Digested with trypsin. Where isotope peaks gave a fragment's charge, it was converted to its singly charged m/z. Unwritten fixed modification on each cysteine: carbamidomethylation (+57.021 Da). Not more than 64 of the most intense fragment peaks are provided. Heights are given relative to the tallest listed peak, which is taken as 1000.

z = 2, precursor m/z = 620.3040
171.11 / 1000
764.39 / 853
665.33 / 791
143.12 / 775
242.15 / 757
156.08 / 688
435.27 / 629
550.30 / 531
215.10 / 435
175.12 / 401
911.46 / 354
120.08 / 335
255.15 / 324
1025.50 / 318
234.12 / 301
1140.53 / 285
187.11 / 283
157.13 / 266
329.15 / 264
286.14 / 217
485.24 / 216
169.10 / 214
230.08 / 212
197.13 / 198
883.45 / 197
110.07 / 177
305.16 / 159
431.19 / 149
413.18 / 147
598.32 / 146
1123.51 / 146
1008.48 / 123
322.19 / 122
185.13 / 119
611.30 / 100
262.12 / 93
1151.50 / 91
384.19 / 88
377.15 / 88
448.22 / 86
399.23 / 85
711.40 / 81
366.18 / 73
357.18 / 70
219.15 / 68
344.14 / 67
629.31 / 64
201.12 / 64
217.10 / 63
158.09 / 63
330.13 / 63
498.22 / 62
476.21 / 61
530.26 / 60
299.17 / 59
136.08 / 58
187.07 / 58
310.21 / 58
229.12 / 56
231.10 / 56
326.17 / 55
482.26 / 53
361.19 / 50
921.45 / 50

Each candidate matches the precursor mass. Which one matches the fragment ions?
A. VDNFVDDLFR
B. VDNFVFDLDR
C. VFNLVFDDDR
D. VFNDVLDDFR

Answer: A
Count of matched b and y ions: 12 for A, 9 for B, 3 for C and 7 for D.

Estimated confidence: 0.99
Peak annotations: 120.08 Imm-F | 158.09 y1-17 | 175.12 y1 | 187.11 a2 | 201.12 internal DL-28 | 215.10 b2 | 229.12 internal DL | 230.08 internal DN | 234.12 internal NF-28 | 262.12 internal NF | 305.16 y2-17 | 322.19 y2 | 329.15 b3 | 330.13 internal VDD | 344.14 internal DDL | 361.19 internal NFV | 377.15 internal DNF | 435.27 y3 | 448.22 a4 | 476.21 b4 | 550.30 y4 | 611.30 prec-18^2+ | 665.33 y5 | 764.39 y6 | 911.46 y7 | 1008.48 y8-17 | 1025.50 y8 | 1123.51 y9-17 | 1140.53 y9